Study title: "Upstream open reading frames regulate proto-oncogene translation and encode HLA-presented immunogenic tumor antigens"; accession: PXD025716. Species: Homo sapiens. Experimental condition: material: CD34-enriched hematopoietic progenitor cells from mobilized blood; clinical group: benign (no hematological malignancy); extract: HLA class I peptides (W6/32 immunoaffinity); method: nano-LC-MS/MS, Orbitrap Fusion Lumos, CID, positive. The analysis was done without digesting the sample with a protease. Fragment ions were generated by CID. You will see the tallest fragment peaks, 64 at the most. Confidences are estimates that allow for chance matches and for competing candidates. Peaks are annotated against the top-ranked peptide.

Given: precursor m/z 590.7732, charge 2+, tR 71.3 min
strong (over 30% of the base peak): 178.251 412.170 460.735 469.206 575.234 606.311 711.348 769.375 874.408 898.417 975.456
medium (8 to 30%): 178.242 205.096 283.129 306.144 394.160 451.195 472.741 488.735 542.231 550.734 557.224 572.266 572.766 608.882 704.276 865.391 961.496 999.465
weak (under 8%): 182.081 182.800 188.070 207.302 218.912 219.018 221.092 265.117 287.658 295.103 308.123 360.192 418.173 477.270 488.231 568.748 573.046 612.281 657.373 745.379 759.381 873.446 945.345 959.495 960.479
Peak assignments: y1 +Y 182.081; y2 +T 283.129; y3 +E 412.170; y4 +Y 575.234; y5 +E 704.276; b2 +YT 265.117; b4 +LV 477.270; b5 +E 606.311; b6 +Y 769.375; b7 +E 898.417; b8 +T 999.465; y3-H2O 394.160; y4-H2O 557.224; b3-H2O 360.192
Putative peptide: YTLVEYETY
Reliability: 0.99
PTMs: none; Formula: C56H77N9O19; Calculated monoisotopic mass: 1179.5336 Da; Error: -1.5 ppm; Explained intensity: 43%; Bond coverage: 6 of 8; From protein: RNA-binding protein 8A (RBM8A, Q9Y5S9); Position in protein: 116-124; Taxon: Homo sapiens; Observed mass: 1179.532 Da; Order not shown by the fragments: Y1-T2, L3-V4
Likely co-fragmented peptide: HLM[+15.9949]DVVYTW (2+), giving y1 205.096; y2 306.144; y3 469.206; b5 612.281; b6 711.348; b7 874.408; b8 975.456